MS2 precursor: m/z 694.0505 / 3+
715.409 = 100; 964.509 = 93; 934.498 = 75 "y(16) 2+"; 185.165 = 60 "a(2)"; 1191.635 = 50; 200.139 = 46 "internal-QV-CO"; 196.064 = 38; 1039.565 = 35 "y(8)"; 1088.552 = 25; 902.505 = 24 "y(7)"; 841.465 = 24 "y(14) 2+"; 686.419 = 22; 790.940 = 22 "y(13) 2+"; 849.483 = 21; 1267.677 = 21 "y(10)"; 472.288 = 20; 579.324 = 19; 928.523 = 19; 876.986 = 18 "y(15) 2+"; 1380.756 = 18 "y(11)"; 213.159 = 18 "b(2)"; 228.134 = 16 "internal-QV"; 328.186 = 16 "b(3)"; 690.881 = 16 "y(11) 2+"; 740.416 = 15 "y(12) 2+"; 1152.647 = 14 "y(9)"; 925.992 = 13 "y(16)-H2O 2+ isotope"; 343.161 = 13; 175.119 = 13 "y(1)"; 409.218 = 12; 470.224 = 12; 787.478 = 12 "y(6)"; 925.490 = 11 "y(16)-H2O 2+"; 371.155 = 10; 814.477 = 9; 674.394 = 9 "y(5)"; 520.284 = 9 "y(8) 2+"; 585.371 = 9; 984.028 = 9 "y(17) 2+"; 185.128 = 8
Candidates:
#1 LVDATTVIDIHDLQVSK(cam)R | favoured

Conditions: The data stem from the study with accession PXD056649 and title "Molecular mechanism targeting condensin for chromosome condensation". Material from Saccharomyces cerevisiae was analysed. Crosslinking mass spectrometry of recombinant budding yeast proteins to map how the shugoshin Sgo1 binds the condensin subunit Ycg1. Full-length Sgo1 with the condensin holo-complex, and an Sgo1 fragment (350-590) with a Ycg1-Brn1 subcomplex, were crosslinked with BS3 or EDC and the crosslinked bands were digested and analysed. Sample conditions: material: recombinant Sgo1 (350-590) with Ycg1 (6-932, delta 499-555)-Brn1 (384-529); treatment: BS3 crosslinking; extract: gel band, trypsin digest. Cleaved with trypsin. Mass spectrometer used: Orbitrap Fusion Lumos.